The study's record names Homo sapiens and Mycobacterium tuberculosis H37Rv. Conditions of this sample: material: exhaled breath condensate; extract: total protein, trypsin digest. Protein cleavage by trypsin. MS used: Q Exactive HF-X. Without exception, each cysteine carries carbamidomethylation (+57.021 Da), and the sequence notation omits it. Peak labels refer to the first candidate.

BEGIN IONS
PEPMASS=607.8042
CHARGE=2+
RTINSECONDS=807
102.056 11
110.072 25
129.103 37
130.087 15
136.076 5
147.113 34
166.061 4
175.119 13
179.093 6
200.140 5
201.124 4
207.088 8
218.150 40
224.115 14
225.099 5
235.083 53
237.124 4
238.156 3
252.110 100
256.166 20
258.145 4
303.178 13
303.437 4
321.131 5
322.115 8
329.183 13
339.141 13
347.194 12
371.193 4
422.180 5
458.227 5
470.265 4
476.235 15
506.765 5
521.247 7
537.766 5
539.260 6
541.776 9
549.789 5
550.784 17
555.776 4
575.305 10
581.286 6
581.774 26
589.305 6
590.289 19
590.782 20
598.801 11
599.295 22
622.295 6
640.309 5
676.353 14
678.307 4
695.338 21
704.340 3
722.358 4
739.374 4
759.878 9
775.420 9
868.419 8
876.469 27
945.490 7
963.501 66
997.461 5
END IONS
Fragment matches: 147.113: y1 | 218.150: y2 | 347.194: y3 | 476.235: y4 | 575.305: y5 | 676.353: y6 | 775.420: y7 | 876.469: y8 | 963.501: y9 | 550.784: y10++ | 252.110: b2 | 339.141: b3 | 539.260: b5 | 640.309: b6 | 739.374: b7 | 868.419: b8 | 997.461: b9 | 129.103: y1-H2O | 130.087: y1-NH3 | 200.140: y2-H2O | 201.124: y2-NH3 | 329.183: y3-H2O | 458.227: y4-H2O | 945.490: y9-H2O | 541.776: y10-H2O++ | 235.083: b2-NH3 | 321.131: b3-H2O | 322.115: b3-NH3 | 422.180: b4-H2O | 521.247: b5-H2O | 622.295: b6-H2O | 224.115: a2 | 598.801: p-H2O++ | 599.295: p-NH3++ | 207.088: internal HS-H2O | 225.099: internal HS | 102.056: imm(E) | 110.072: imm(H)
Suggested sequence: NHSTVTVEEAK [near certain, 99%]
Mods: none | Elemental formula: C50H83N15O20 | Calculated monoisotopic mass: 1213.5939 Da | Share of listed intensity explained: 75% | Taxon: Homo sapiens | Observed mass: 1213.594 Da | Order taken from the database: none